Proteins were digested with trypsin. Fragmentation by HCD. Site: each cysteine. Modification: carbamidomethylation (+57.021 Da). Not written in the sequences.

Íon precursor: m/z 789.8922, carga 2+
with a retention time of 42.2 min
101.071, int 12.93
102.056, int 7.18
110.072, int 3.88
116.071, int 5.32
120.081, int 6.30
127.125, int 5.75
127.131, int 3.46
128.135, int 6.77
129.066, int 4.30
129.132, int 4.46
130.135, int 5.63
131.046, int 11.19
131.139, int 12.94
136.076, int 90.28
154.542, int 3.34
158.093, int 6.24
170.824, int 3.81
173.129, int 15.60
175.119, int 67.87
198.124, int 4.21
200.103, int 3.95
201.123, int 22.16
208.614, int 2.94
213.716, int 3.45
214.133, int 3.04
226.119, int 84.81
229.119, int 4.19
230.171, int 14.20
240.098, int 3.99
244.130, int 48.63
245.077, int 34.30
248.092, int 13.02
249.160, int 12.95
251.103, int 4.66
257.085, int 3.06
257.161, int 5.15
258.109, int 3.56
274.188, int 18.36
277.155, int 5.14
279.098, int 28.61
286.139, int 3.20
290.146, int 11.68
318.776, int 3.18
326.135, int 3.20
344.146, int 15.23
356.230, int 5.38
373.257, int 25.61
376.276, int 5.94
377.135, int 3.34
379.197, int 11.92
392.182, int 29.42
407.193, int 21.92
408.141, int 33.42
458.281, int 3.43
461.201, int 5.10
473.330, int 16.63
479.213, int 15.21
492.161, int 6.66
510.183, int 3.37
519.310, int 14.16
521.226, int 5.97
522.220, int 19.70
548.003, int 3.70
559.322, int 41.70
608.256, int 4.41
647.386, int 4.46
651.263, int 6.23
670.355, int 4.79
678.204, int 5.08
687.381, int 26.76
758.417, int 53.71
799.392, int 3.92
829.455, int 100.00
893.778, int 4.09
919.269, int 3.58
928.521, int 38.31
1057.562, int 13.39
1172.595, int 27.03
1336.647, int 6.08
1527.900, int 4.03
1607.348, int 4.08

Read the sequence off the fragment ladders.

The precursor has m/z 789.8922 and charge 2+, which gives a neutral mass of 1577.770 Da.

y ions: C-terminus first, starting mass water plus a proton (19.018):
y1 175.119: +156.101 = R
y2 274.188: +99.069 = V
y3 373.257: +99.069 = V
y(n) 559.322: +186.065 = perhaps W, or A + D, or E + G (order unknown)
y(n) 687.381: +128.059 = Q
y(n) 758.417: +71.036 = A
y(n) 829.455: +71.038 = A
y(n) 928.521: +99.066 = V
y(n) 1057.562: +129.041 = E
y(n) 1172.595: +115.033 = D
What remains between the final y ion and the whole peptide (MH+)? 406.18 = an open gap

b ions read from the N-terminal end; the starting point is a proton (1.007):
b1 131.046: +130.039 = S with the terminal +43.01
b2 244.130: +113.084 = L/I
b3 407.193: +163.063 = Y
b4 522.220: +115.027 = D
b5 651.263: +129.043 = E

Sequence with mass gaps: (carb)-SLYDEVAAQ<186.065>VVR. Any L could be I.

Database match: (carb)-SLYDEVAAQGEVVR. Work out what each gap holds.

The gap of 186.065 is GE, calculated 186.064.
The whole peptide comes to 1577.769 Da, against 1577.770 measured.

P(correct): 0.99
Identified fragments: imm Q = 101.07, imm E = 102.06, b1 = 131.05, imm Y = 136.08, y1-NH3 = 158.09, y1 = 175.12, internal AQ = 200.10, internal EV-CO = 201.12, b2-H2O = 226.12, internal EV = 229.12, b2 = 244.13, internal DE = 245.08, internal LY-CO = 249.16, internal YD-CO = 251.10, y2-NH3 = 257.16, y2 = 274.19, internal LY = 277.16, internal YD = 279.10, internal GEV = 286.14, internal DEV-H2O = 326.14, internal DEV = 344.15, y3-NH3 = 356.23, y3 = 373.26, a3 = 379.20, internal LYD = 392.18, b3 = 407.19, internal YDE = 408.14, internal LYDE = 521.23, b4 = 522.22, y5 = 559.32, b5 = 651.26, y6-NH3 = 670.36, y6 = 687.38, y7 = 758.42, y8 = 829.46, y9 = 928.52, y10 = 1057.56, y11 = 1172.60